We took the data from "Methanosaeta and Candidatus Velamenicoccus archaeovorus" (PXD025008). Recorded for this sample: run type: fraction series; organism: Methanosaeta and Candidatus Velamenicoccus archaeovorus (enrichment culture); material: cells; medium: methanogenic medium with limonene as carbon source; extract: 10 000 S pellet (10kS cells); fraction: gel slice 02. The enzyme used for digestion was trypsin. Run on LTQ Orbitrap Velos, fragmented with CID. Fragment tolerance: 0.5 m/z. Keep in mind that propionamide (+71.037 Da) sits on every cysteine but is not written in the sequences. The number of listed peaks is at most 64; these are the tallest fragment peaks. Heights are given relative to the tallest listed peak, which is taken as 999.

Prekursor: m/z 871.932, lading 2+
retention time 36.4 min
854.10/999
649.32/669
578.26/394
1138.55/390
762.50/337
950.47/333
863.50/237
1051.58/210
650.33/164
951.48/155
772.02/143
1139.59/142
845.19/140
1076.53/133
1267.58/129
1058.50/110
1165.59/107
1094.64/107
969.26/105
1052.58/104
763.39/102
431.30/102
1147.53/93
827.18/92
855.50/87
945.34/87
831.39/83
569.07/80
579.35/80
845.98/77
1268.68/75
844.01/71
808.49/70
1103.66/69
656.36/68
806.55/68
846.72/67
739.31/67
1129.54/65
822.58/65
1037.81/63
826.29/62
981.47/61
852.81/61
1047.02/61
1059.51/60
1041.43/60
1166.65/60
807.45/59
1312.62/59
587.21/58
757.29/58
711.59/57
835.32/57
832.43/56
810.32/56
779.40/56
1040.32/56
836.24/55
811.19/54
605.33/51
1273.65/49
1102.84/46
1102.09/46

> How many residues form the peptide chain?
Residue count: 17.

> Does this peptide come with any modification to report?
No, there is none to report.

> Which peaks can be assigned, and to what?
649.32,y6
578.26,y5
1138.55,y11
762.50,y7
950.47,y9
863.50,y8
1051.58,y10
650.33,y6 iso1
951.48,y9 iso1
772.02,y15^2
1139.59,y11 iso1
1076.53,b11-H2O
1267.58,y12
1165.59,b12
1094.64,b11
1052.58,y10 iso1
763.39,y7 iso1
431.30,y4
1147.53,b12-H2O
579.35,y5 iso1
1268.68,y12 iso1
981.47,b10
1166.65,b12 iso1
1312.62,b13
587.21,b6-H2O
605.33,b6

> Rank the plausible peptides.
ISSSTESTSTLAFNAAR (near certain, 99%)

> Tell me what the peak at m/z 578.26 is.
Peak m/z 578.26 -> y5: the last 5 residues (FNAAR), charge 1+.